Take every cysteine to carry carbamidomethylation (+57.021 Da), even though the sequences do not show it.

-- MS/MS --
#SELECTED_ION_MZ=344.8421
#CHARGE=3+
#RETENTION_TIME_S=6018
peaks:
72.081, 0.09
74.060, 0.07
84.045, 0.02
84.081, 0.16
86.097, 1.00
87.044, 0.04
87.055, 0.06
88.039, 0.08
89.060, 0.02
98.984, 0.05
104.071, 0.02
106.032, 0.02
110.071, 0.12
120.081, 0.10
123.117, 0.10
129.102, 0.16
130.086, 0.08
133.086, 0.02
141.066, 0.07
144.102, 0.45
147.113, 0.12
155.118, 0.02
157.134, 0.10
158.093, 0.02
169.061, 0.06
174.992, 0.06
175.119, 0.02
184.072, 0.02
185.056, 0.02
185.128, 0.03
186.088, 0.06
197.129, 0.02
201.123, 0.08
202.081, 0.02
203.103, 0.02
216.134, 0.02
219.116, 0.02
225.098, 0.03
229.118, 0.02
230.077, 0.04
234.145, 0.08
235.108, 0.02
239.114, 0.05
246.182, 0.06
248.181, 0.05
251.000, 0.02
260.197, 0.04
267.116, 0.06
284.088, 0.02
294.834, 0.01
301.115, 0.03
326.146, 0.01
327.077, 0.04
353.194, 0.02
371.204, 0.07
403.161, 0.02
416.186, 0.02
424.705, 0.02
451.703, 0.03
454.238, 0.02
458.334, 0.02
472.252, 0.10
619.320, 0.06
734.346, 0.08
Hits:
1) IANDFTHSK, probability 99%
Elemental formula: C45H69N13O15
Calculated mass: 1031.5036 Da
Mass error: +0.8 ppm
Bonds covered: 7 of 8
Order taken from the database: I1-A2
Peak annotations:
| m/z | ion |
|---|---|
| 74.060 | y1^2 |
| 84.081 | imm K-NH3 |
| 86.097 | imm L/I |
| 87.055 | imm N |
| 88.039 | imm D |
| 110.071 | imm H |
| 120.081 | imm F |
| 129.102 | y1-H2O |
| 130.086 | y1-NH3 |
| 147.113 | y1 |
| 157.134 | a2 |
| 158.093 | internal AN-CO |
| 185.128 | b2 |
| 186.088 | internal AN |
| 202.081 | internal ND-CO |
| 216.134 | y2-H2O |
| 225.098 | internal HS |
| 230.077 | internal ND |
| 234.145 | y2 |
| 239.114 | internal TH |
| 301.115 | internal AND |
| 326.146 | internal THS |
| 353.194 | y3-H2O |
| 371.204 | y3 |
| 416.186 | y7-NH3^2 |
| 451.703 | y8-NH3^2 |
| 454.238 | y4-H2O |
| 472.252 | y4 |
| 619.320 | y5 |
| 734.346 | y6 |

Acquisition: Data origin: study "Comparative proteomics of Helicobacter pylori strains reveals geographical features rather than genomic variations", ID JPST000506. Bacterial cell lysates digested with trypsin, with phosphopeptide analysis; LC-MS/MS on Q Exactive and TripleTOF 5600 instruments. Experimental condition: organism: Helicobacter pylori. The digest was prepared with trypsin.